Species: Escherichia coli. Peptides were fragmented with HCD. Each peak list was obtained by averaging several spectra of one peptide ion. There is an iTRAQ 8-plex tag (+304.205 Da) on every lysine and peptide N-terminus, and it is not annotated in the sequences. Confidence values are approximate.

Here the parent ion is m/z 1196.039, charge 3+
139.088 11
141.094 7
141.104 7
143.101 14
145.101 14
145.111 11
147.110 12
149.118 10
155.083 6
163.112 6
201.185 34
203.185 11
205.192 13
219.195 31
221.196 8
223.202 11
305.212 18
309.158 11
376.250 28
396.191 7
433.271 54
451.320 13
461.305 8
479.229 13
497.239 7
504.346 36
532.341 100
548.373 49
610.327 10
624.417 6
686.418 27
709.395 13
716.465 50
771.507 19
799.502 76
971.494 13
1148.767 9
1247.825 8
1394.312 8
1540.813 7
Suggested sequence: AGVPGIPPNSTLVFDVELLDVKPAPK
Assignment confidence: good
Calculated mass: 3585.0950 Da | Backbone bonds with an ion: 10 of 25 | Protein: FKBP-type peptidyl-prolyl cis-trans isomerase FkpA (fkpA, P45523) | Protein positions: 228-253
Matched peaks:
155.08 → internal PG
305.21 → cleaved tag
309.16 → internal PPN
376.25 → b1
396.19 → internal PPNS
433.27 → b2
451.32 → y1
497.24 → internal PPNST
504.35 → a3
532.34 → b3
548.37 → y2
610.33 → internal PPNSTL
624.42 → y6^2
686.42 → b5
716.47 → y4
771.51 → a6
799.50 → b6
1148.77 → y5
1247.83 → y6
1394.31 → y20^2